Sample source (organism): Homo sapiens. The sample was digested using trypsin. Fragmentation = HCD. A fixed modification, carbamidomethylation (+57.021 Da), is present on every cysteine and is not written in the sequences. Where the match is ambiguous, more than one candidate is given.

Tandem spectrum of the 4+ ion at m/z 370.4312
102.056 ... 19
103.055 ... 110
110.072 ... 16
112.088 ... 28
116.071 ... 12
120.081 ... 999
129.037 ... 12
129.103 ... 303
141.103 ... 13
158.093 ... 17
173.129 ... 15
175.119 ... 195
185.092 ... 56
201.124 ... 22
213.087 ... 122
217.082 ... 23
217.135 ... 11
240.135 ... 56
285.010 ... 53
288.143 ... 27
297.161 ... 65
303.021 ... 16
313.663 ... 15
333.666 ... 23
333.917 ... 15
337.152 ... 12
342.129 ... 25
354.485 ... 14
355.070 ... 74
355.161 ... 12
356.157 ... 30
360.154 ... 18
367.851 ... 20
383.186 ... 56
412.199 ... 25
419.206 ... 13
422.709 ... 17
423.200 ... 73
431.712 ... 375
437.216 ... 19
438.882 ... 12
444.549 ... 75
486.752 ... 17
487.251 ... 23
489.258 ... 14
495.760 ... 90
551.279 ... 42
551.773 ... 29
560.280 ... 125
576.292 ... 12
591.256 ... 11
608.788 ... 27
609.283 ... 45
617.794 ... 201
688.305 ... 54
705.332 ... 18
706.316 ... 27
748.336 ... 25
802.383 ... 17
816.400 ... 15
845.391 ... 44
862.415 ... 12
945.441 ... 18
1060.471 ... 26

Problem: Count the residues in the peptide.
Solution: A total of 12 residues.

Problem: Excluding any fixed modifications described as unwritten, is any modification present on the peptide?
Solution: The answer is no.

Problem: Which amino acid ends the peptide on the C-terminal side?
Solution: Arginine [R].

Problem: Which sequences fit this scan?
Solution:
1. FPDEKPGDRFDR | 99%

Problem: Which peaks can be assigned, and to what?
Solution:
y1: 175.119
y3: 437.216
y4++: 297.161
y6++: 383.186
y7: 862.415
y7++: 431.712
y7+++: 288.143
y8++: 495.760
y9++: 560.280
y10++: 617.794
y10+++: 412.199
y11+++: 444.549
y11++++: 333.666
b3: 360.154
y1-NH3: 158.093
y3-H2O: 419.206
y4-NH3: 576.292
y6-NH3: 748.336
y7-NH3: 845.391
y7-H2O++: 422.709
y7-NH3++: 423.200
y8-H2O++: 486.752
y8-NH3++: 487.251
y9-H2O++: 551.279
y9-NH3++: 551.773
y10-H2O++: 608.788
y10-NH3++: 609.283
a2: 217.135
int. PD-CO: 185.092
int. PD: 213.087
int. PDE: 342.129
int. PGDRFD: 688.305
immonium E: 102.056
immonium R-NH3: 112.088
immonium F: 120.081
y11++++ iso1: 333.917